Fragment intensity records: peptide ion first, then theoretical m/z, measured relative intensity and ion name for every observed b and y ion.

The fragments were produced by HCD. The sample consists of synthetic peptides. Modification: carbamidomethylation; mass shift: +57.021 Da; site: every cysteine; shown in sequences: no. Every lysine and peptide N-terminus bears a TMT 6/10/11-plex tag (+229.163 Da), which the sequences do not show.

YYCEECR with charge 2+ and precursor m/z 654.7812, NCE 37
175.1190 [88%] y1 / 335.1496 [100%] y2 / 393.2336 [64%] b1 / 464.1922 [38%] y3 / 556.2969 [52%] b2 / 593.2348 [11%] y4 / 716.3275 [52%] b3 / 753.2654 [20%] y5 / 845.3701 [83%] b4 / 916.3287 [62%] y6
974.4127 [70%] b5

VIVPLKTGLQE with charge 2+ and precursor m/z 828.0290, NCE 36
276.1190 [3%] y2 / 329.2386 [87%] b1 / 442.3227 [100%] b2 / 541.3911 [89%] b3 / 547.2722 [1%] y5 / 554.8965 [19%] b6++ / 557.8371 [7%] y8++ / 605.4204 [12%] b7++ / 633.9311 [18%] b8++ / 638.4438 [2%] b4
690.4731 [20%] b9++ / 751.5280 [5%] b5 / 754.5024 [22%] b10++ / 904.5301 [10%] y6 / 1017.6142 [2%] y7 / 1114.6670 [52%] y8 / 1213.7354 [12%] y9 / 1326.8195 [9%] y10

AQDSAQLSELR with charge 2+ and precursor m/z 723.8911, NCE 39
175.1190 [79%] y1 / 288.2030 [100%] y2 / 301.2073 [53%] b1 / 417.2456 [4%] y3 / 429.2659 [20%] b2 / 504.2776 [12%] y4 / 544.2928 [75%] b3 / 617.3617 [12%] y5 / 631.3249 [27%] b4 / 702.3620 [46%] b5
745.4203 [7%] y6 / 816.4574 [11%] y7 / 830.4205 [66%] b6 / 903.4894 [85%] y8 / 943.5046 [21%] b7 / 1018.5164 [16%] y9 / 1030.5366 [12%] b8 / 1146.5750 [18%] y10 / 1159.5792 [18%] b9

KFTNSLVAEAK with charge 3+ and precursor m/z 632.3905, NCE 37
294.2177 [6%] b1++ / 367.7519 [5%] b2++ / 376.2757 [24%] y1 / 418.2757 [13%] b3++ / 447.3128 [45%] y2 / 475.2972 [35%] b4++ / 518.8132 [100%] b5++ / 575.3552 [97%] b6++ / 576.3555 [49%] y3 / 587.4281 [7%] b1
624.8895 [55%] b7++ / 647.3926 [87%] y4 / 660.4080 [25%] b8++ / 724.9293 [17%] b9++ / 734.4965 [2%] b2 / 746.4610 [47%] y5 / 760.4479 [6%] b10++ / 835.5442 [3%] b3 / 859.5450 [9%] y6 / 946.5771 [7%] y7
949.5871 [5%] b4 / 1036.6191 [10%] b5 / 1060.6200 [5%] y8 / 1149.7032 [10%] b6 / 1161.6677 [4%] y9 / 1248.7716 [5%] b7 / 1308.7361 [3%] y10 / 1319.8087 [3%] b8 / 1448.8513 [3%] b9

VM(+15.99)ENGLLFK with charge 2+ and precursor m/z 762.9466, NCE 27
329.2386 [95%] b1 / 376.2757 [100%] y1 / 476.2740 [16%] b2 / 523.3442 [74%] y2 / 605.3166 [22%] b3 / 636.4282 [43%] y3 / 719.3596 [21%] b4 / 749.5123 [10%] y4 / 806.5338 [31%] y5 / 889.4651 [28%] b6
920.5767 [43%] y6 / 1002.5491 [41%] b7 / 1049.6193 [23%] y7 / 1149.6176 [32%] b8 / 1196.6547 [43%] y8

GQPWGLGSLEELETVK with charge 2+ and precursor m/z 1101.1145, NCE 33
287.1917 [27%] b1 / 376.2757 [64%] y1 / 415.2502 [100%] b2 / 475.3441 [22%] y2 / 512.3030 [8%] b3 / 576.3918 [40%] y3 / 698.3823 [26%] b4 / 705.4344 [23%] y4 / 755.4038 [32%] b5 / 818.5185 [22%] y5
845.4667 [1%] y13++ / 868.4879 [31%] b6 / 893.9930 [10%] y14++ / 925.5093 [12%] b7 / 947.5611 [19%] y6 / 958.0223 [2%] y15++ / 1012.5413 [16%] b8 / 1076.6036 [18%] y7 / 1125.6254 [10%] b9 / 1189.6877 [10%] y8
1254.6680 [15%] b10 / 1276.7197 [11%] y9 / 1333.7412 [33%] y10 / 1383.7106 [19%] b11 / 1446.8253 [9%] y11 / 1496.7947 [9%] b12 / 1503.8468 [24%] y12 / 1625.8373 [14%] b13 / 1689.9260 [6%] y13 / 1726.8849 [7%] b14
1786.9789 [28%] y14 / 1825.9534 [6%] b15